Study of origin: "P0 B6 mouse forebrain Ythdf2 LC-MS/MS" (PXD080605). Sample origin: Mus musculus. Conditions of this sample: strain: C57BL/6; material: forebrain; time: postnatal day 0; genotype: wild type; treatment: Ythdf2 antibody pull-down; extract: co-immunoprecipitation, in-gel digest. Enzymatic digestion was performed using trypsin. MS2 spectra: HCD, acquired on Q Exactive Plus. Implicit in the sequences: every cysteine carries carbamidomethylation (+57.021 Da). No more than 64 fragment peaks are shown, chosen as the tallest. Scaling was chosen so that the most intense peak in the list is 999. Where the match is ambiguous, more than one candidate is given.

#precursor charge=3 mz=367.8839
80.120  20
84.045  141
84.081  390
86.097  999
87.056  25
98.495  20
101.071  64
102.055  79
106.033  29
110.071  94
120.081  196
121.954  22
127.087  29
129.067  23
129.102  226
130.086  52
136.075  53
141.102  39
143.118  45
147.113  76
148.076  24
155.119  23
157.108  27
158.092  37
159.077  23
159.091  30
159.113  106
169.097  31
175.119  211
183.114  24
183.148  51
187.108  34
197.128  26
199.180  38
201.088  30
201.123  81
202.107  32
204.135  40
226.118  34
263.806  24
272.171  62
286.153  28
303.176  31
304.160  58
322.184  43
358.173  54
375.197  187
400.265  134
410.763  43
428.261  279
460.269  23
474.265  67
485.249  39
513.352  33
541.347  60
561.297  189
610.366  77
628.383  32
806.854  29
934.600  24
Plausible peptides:
#1 RISAISVAER: confident
PTMs: none | Chemical formula: C46H84N16O15 | Precursor error: -0.3 ppm | Bond coverage: 6 of 9 | Residues the ladder does not order: R1-A4
Peak identities:
immonium E-H2O	84.045
immonium L/I	86.097
immonium E	102.055
b2-NH3++	127.087
y1-H2O	157.108
y1-NH3	158.092
internal SA	159.077
internal SV-CO	159.113
internal SV-H2O	169.097
y1	175.119
internal IS-H2O	183.114
internal SV	187.108
internal AE	201.088
internal IS	201.123
y2-H2O	286.153
y2	304.160
y3-NH3	358.173
y3	375.197
a4	400.265
b4	428.261
y4	474.265
a5	513.352
b5	541.347
y5	561.297
b6-H2O	610.366
b6	628.383